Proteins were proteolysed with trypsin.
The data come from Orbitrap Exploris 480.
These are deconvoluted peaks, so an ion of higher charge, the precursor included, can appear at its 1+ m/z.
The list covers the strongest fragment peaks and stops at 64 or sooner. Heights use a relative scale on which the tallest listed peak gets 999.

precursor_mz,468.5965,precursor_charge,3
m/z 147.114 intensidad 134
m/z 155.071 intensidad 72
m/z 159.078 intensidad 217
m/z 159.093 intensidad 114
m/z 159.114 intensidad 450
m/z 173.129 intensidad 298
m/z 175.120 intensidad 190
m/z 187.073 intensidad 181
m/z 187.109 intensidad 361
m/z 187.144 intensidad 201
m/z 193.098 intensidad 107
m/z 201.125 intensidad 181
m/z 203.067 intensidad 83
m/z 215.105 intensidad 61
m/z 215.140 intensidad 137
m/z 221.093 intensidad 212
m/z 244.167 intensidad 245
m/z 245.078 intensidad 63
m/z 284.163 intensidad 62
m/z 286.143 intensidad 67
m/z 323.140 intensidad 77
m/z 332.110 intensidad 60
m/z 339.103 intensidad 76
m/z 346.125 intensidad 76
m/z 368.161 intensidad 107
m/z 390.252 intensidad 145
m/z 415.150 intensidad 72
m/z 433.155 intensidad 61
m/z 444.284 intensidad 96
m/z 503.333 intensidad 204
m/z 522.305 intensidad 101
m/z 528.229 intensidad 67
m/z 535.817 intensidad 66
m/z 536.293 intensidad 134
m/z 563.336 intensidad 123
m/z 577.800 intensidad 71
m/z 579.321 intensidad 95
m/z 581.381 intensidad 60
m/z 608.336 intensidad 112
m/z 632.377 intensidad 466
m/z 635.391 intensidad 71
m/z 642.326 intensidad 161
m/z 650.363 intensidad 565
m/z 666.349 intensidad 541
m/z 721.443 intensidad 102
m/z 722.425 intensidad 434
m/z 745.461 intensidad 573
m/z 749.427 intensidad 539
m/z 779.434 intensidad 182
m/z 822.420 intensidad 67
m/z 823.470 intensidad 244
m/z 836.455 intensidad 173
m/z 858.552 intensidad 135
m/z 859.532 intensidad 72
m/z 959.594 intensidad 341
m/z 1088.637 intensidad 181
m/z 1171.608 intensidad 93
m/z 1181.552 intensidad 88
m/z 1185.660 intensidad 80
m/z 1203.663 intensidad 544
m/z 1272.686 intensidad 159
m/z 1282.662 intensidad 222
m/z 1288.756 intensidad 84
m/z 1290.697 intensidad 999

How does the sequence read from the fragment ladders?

Precursor record: m/z 468.5965 | charge 3+ | neutral mass 1402.768 Da.

y ladder, starting at 19.018 for water plus a proton, read from the C-terminus:
y1 175.120: +156.102 = R
y3 390.252: +215.132 = tentatively K + S, order unknown
y4 503.333: +113.081 = L/I
y5 632.377: +129.044 = E
y6 745.461: +113.084 = L/I
y7 858.552: +113.091 = L/I
y8 959.594: +101.042 = T
y9 1088.637: +129.043 = E
y10 1203.663: +115.026 = D
y11 1290.697: +87.034 = S
Last y ion to whole peptide (MH+): 113.08 = L/I

The steps fix LSDETLLEL<gap 215.132>R, where a mass stands for residues that they leave open. Mass does not tell L from I, so L stands for either.

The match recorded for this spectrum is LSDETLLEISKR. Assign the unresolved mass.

SK accounts for the 215.132 gap (calc. 215.127).
The whole peptide comes to 1402.767 Da, against 1402.768 measured.

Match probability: 0.99
Interpreted peaks: y_1 (175.12) | y_3 (390.25) | y_4 (503.33) | y_5 (632.38) | y_6 (745.46) | y_7 (858.55) | y_8 (959.59) | y_9 (1088.64) | y_10 (1203.66) | y_11 (1290.70) | b_2 (201.13) | y_9-18(2+) (535.82) | y_10-18 (1185.66) | y_11-18 (1272.69) | b_5-18 (528.23) | a_2 (173.13) | int. SDE (332.11) | int. DET (346.13)